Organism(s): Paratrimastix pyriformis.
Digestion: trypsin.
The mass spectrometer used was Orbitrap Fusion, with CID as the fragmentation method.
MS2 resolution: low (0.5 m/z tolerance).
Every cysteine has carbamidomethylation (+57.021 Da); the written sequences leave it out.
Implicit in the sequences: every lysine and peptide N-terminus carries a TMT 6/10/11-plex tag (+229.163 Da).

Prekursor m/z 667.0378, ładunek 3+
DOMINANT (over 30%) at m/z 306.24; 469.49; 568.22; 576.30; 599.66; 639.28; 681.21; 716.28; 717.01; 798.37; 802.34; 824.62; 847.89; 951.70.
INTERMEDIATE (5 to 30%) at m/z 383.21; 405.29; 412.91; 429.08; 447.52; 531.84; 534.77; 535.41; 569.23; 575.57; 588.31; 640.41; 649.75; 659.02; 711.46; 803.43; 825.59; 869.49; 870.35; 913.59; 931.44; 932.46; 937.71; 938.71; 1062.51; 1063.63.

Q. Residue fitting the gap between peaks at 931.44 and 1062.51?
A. The gap is 131.07, which matches methionine (M), residue mass 131.04.

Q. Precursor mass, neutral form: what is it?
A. 1998.092 Da, i.e. (m/z − 1.00728) × 3.

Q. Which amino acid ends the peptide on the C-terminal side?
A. R = arginine.

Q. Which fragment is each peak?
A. {"306.24": "y2 +MR", "405.29": "y3 +V", "568.22": "y4 +Y", "639.28": "y5 +A", "802.34": "y6 +Y", "931.44": "y7 +E", "1062.51": "y8 +M", "531.84": "y8++", "588.31": "y9++ +L", "711.46": "b5", "824.62": "b6 +L", "412.91": "b6++", "937.71": "b7 +L", "469.49": "b7++", "534.77": "b8++ +M", "599.66": "b9++ +E", "681.21": "b10++ +Y", "716.28": "b11++ +A", "798.37": "b12++ +Y", "847.89": "b13++ +V", "569.23": "y4 iso1", "803.43": "y6 iso1", "825.59": "b6 iso1", "932.46": "y7 iso1", "1063.63": "y8 iso1"}

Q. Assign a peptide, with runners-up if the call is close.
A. IISPALLMEYAYVMR (confidence 0.99)

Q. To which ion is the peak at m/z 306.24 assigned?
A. mz=306.24; ion=y2; description=the last 2 residues (MR), charge 1+

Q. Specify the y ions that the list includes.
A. y2, y3, y4, y5, y6, y7, y8 and y9.

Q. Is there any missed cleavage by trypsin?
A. There are none.